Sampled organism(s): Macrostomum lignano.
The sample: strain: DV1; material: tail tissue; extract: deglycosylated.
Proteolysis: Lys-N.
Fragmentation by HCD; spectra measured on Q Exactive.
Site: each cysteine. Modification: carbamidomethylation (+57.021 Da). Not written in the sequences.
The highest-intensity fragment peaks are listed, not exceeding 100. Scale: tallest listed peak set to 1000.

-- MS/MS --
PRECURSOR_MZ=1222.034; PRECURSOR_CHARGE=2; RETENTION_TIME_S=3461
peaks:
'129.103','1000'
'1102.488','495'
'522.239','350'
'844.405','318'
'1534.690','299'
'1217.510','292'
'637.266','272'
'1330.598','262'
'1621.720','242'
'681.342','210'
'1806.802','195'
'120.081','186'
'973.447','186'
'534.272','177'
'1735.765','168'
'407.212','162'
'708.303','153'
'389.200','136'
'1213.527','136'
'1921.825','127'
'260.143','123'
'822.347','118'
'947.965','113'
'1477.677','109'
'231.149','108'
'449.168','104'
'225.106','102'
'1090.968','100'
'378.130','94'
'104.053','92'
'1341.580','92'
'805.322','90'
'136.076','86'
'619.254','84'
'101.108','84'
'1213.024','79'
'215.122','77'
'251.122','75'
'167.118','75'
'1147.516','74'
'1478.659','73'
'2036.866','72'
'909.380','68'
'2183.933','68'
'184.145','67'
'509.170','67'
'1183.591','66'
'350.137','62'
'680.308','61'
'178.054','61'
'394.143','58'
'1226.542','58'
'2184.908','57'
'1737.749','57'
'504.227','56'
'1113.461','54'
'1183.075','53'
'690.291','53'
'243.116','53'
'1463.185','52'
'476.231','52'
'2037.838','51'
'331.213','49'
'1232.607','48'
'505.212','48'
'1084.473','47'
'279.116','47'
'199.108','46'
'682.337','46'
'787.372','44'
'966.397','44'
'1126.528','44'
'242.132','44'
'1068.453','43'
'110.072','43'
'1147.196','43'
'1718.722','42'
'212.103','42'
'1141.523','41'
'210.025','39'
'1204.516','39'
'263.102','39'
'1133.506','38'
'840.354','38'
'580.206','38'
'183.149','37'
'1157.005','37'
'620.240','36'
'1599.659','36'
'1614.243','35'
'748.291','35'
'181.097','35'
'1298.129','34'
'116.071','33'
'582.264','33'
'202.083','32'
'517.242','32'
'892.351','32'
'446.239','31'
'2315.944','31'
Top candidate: KMFDDANSGFLDEEYFRDLM (confident)
Modifications: none
Chemical formula: C108H155N25O36S2
Matched intensity: 69%
Backbone bonds with an ion: 17 of 19
Protein's organism: Macrostomum lignano
Residues the ladder does not order: K1-M2, R17-D18
Assigned peaks: y8 (1102.49), b4 (522.24), y6 (844.41), y12 (1534.69), y9 (1217.51), b5 (637.27), y10 (1330.60), y13 (1621.72), y5 (681.34), y15 (1806.80), Imm-F (120.08), y7 (973.45), y4 (534.27), y14 (1735.77), b3 (407.21), b6 (708.30), b3-H2O (389.20), precursor-NH3²⁺ (1213.53), y16 (1921.83), b2 (260.14), b7 (822.35), y11 (1477.68), FDDA internal (449.17), b18²⁺ (1090.97), FDD internal (378.13), Imm-M (104.05), b12 (1341.58), b7-NH3 (805.32), Imm-Y (136.08), b5-H2O (619.25), a1 (101.11), precursor-H2O²⁺ (1213.02), MF-CO internal (251.12), b19²⁺ (1147.52), y17 (2036.87), b8 (909.38), y18 (2183.93), MFDD internal (509.17), a6 (680.31), MFD internal (394.14), b11 (1226.54), b4-H2O (504.23), b10 (1113.46), b6-H2O (690.29), b2-NH3 (243.12), b4-NH3 (505.21), y8-H2O (1084.47), MF internal (279.12), b9 (966.40), b2-H2O (242.13), FD internal (263.10), b5-NH3 (620.24), b14 (1599.66), YFRD internal (582.26), NS internal (202.08), y4-NH3 (517.24), b8-NH3 (892.35)